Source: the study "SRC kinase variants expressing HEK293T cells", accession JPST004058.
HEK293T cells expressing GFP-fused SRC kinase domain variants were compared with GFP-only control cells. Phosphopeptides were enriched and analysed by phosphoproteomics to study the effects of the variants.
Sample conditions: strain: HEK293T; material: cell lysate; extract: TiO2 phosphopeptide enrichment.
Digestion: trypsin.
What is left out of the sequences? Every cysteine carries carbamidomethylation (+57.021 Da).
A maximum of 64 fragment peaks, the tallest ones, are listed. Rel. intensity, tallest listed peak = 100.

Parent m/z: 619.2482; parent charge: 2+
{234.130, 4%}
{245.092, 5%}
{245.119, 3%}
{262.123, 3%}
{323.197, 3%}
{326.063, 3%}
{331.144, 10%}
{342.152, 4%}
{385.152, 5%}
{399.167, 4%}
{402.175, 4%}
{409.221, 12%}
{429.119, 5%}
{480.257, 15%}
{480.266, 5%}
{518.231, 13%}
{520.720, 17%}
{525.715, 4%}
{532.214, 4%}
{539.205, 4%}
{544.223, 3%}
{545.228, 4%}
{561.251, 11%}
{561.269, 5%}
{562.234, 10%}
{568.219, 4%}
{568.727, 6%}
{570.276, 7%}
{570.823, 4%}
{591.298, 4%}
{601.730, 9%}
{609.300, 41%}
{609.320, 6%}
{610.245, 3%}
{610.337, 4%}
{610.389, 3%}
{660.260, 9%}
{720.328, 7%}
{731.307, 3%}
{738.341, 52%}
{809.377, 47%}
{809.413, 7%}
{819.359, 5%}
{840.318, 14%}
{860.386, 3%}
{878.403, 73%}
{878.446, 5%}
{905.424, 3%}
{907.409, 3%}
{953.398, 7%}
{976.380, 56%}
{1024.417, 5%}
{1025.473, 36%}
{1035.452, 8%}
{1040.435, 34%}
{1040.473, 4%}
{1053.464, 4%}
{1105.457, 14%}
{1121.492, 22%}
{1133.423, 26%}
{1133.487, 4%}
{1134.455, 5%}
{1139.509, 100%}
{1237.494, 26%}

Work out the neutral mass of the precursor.
By the relation M = (m/z − 1.00728) × 2, M is 1236.482 Da.

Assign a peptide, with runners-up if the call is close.
NFS(+79.97)AEEASFR
Estimated probability: 0.99

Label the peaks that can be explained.
mz,ion
245.092,b2-NH3
262.123,b2
331.144,b3-H3PO4
402.175,b4-H3PO4
409.221,y3
429.119,b3
480.257,y4
562.234,y9++
591.298,y5-H2O
609.300,y5
610.245,precursor-H2O++
660.260,b6-H3PO4
720.328,y6-H2O
731.307,b7-H3PO4
738.341,y6
809.377,y7
878.403,y8-H3PO4
976.380,y8
1025.473,y9-H3PO4
1237.494,precursor

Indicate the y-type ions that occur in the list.
y3, y4, y5, y6, y7, y8 and y9.

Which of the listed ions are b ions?
b2 and b3.